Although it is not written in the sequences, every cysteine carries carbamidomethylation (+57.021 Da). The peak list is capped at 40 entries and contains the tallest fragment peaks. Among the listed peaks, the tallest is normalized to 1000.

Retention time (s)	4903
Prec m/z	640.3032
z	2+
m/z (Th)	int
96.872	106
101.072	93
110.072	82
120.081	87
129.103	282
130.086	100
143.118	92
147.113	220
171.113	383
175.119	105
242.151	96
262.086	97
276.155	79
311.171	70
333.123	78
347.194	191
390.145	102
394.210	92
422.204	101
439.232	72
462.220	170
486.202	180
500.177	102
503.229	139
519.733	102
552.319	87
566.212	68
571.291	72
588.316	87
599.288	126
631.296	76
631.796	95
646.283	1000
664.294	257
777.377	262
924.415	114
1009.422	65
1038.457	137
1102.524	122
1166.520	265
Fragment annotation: y1-18 = 129.10; y1-17 = 130.09; a2 = 143.12; y1 = 147.11; b2 = 171.11; b3 = 242.15; internal NM[Oxidation] = 262.09; y2 = 276.16; internal ANM[Oxidation] = 333.12; y3 = 347.19; internal GANM[Oxidation] = 390.15; b5-64 = 439.23; y4 = 462.22; b5-17 = 486.20; b5 = 503.23; y8^2+ = 519.73; b6-64 = 552.32; b6-17 = 599.29; precursor-18^2+ = 631.30; precursor-17^2+ = 631.80; y5-18 = 646.28; y5 = 664.29; y6 = 777.38; y7 = 924.42; y8 = 1038.46; y10-64 = 1102.52; y10 = 1166.52
Putative IDs: {"IGANM[Oxidation]IW[Oxidation]DAEK": "90%"}
Modified residues: oxidation on M5 and oxidation on W7; Calculated monoisotopic mass: 1278.5914 Da; Mass error: +0.3 ppm; Explained intensity: 81%; Backbone bonds with an ion: 10 of 10; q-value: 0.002; Observed mass: 1278.592 Da

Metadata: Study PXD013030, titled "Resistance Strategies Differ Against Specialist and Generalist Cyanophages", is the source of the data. Experimental condition: organism: Synechococcus; treatment: cyanophage infection. The protease used was trypsin. Instrument used: Q Exactive. Fragmentation used: HCD.